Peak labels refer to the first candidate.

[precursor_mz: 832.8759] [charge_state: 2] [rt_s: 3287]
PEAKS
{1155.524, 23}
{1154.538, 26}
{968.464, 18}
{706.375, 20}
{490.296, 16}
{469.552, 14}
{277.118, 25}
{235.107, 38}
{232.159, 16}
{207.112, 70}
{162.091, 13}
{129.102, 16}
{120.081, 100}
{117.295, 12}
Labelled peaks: 490.296 [y4], 706.375 [y6 +SE], 968.464 [y8 +DF], 1154.538 [y10 +GE], 235.107 [b2 +SF], 207.112 [a2], 277.118 [int. FE], 120.081 [immonium F]
Shortlist:
* SFFEGEDFSETLTR (probable)
Modifications: none
Molecular formula: C74H105N17O27
Calculated mass: 1663.7366 Da
Explained intensity: 77%
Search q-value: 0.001
Observed mass: 1663.737 Da
Specificity: one end was not made by the enzyme

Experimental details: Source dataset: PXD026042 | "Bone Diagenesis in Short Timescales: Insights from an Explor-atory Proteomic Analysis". The analysed material came from Rattus rattus. Recorded for this sample: material: limb bone; extract: acid-insoluble guanidine hydrochloride extract. Protease: trypsin. Instrument: Q Exactive HF.